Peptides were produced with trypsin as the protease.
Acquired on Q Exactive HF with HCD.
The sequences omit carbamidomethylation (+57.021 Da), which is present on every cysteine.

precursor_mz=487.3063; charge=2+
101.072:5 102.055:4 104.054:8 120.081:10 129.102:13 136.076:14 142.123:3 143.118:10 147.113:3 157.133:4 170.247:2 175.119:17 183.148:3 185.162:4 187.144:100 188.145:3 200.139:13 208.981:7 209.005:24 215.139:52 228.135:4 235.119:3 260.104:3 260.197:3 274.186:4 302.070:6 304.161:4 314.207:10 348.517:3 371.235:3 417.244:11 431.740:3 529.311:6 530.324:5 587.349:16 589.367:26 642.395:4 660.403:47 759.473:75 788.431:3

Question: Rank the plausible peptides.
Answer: TLVATTLVR
Confidence: confident

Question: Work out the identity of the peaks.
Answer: a2 (187.144); y7 (759.473); b2 (215.139); y6 (660.403); y5 (589.367); y1 (175.119); b3 (314.207); y6-H2O (642.395); y2 (274.186); y7-H2O²⁺ (371.235); a2 isotope (188.145)

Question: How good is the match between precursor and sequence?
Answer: theoretical_mz=487.3057; error=+1.3 ppm.

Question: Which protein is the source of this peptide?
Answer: HTH lacI-type domain-containing protein (BSQ49_05785, A0A3Q8CK92, Liquorilactobacillus hordei), residues 322 to 330.